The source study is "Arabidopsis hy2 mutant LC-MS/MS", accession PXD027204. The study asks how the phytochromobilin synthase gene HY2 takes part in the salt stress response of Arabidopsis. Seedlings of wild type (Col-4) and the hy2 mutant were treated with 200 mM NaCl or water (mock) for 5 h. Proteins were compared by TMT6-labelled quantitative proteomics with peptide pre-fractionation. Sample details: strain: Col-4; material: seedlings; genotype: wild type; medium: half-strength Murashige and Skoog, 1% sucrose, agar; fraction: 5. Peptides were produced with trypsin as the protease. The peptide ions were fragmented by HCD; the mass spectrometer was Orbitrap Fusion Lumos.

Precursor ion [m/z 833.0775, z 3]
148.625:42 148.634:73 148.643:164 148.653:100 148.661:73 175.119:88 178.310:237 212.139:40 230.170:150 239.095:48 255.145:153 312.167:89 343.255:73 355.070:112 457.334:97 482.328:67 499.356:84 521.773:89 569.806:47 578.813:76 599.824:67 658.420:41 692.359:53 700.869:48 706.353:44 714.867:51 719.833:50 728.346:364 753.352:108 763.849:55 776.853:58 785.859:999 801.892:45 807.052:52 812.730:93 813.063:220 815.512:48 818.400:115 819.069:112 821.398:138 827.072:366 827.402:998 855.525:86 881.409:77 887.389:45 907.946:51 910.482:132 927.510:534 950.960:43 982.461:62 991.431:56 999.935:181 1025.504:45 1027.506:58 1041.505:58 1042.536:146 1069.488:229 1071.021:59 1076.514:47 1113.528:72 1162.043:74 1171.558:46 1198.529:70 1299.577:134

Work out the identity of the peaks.
y1 175.12; y7 753.35; y8 881.41; y9 982.46; y10 1069.49; y11 1198.53; y12 1299.58; y13(2+) 728.35; y14(2+) 785.86; y18(2+) 999.94; b1 343.26; b2 499.36; b6 927.51; b7 1042.54; b7(2+) 521.77; b8(2+) 599.82; b10(2+) 714.87; b16(2+) 1041.51; b18(2+) 1113.53; b19(2+) 1162.04; y2-17 255.15; y3-17 312.17; y13-17(2+) 719.83; y14-18(2+) 776.85; y18-17(2+) 991.43; b2-17 482.33; b6-17 910.48; b7-17 1025.50; b10-17(2+) 706.35; b14-17(2+) 907.95; b15-18(2+) 950.96; b17-17(2+) 1076.51; precursor-18(3+) 827.07; precursor-17(3+) 827.40; tag ion 230.17

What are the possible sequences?
(tmt)-LRPESDDRTESTQSSYSGPR
Estimated probability: 99%

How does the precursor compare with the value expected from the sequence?
With a calculated m/z of 833.0754, the error comes to +2.5 ppm.

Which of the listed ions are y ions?
y1, y7, y8, y9, y10, y11, y12, y13, y14 and y18.

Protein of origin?
Putative peptide transporter protein (At1g64500, Q8VZN7), residues 150 to 169; it is shared, with other genes numbering 2.

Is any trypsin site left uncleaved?
The enzyme failed to cut after R8, giving a count of 1.